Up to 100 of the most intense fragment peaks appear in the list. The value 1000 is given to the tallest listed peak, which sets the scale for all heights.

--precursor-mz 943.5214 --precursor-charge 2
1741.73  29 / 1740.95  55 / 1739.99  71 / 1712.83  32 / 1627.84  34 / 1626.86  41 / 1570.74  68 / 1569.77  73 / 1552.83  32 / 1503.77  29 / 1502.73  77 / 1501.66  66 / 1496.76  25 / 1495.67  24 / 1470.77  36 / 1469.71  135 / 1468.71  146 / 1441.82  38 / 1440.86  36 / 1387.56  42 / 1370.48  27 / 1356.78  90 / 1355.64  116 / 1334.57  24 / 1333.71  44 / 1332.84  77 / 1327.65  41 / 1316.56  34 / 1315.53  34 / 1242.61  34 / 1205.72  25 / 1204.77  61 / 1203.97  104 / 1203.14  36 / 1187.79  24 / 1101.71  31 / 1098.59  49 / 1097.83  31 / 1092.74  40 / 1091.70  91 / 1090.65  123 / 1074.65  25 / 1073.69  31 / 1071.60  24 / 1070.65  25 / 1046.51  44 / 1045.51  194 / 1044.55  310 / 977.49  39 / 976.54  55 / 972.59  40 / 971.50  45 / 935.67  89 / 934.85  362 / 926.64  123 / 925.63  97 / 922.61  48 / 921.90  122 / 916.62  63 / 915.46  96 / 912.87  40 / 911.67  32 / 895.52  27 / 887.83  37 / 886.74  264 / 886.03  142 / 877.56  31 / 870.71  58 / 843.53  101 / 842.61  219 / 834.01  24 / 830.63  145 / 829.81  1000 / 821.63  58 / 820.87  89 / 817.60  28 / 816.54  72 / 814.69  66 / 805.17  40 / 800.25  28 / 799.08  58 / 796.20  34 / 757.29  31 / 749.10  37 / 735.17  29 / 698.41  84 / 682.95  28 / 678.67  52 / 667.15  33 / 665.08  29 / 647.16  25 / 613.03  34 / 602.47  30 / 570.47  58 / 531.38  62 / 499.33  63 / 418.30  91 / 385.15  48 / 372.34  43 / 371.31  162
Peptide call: IDRPGNYVEPTIITGLK, 0.99
Molecular formula: C85H140N22O26
Calculated monoisotopic mass: 1885.0309 Da
Precursor mass error: -1.4 ppm
Explained intensity: 48%
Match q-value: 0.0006
Protein match: aldehyde dehydrogenase (NAD(+)) (CGI_10015523, K1RNB6)
Location: 374-390
Species: Magallana gigas
Neutral mass: 1885.028 Da
Residues the ladder does not order: I1-D2, P4-Y7, P10-T11
Fragment ions: 829.81 is y15(2+); 934.85 is precursor-H2O(2+); 1044.55 is b9; 842.61 is y8; 1045.51 is b9 M+1; 1468.71 is b13; 1469.71 is b13 M+1; 1355.64 is b12; 843.53 is y8 M+1; 915.46 is b8; 418.30 is y4; 1356.78 is b12 M+1; 1569.77 is b14; 816.54 is b7; 1739.99 is b16; 1570.74 is b14 M+1; 916.62 is b8 M+1; 531.38 is y5; 1740.95 is b16 M+1; 385.15 is b3; 971.50 is y9; 1626.86 is b15; 1627.84 is b15 M+1; 1242.61 is b11; 1552.83 is b14-NH3; 817.60 is b7 M+1; 1070.65 is y10

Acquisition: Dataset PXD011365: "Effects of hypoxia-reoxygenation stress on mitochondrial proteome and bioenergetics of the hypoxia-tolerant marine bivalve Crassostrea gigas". Sampled organism(s): Magallana gigas. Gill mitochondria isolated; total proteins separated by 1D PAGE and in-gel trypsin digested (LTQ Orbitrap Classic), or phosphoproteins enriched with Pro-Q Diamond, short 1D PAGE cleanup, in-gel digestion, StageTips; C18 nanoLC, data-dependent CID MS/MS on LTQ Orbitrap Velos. Conditions of this sample: material: gill mitochondria. Digestion of the proteins employed trypsin. Note that fragmentation was by CID. Fragment m/z values are accurate only to about 0.5.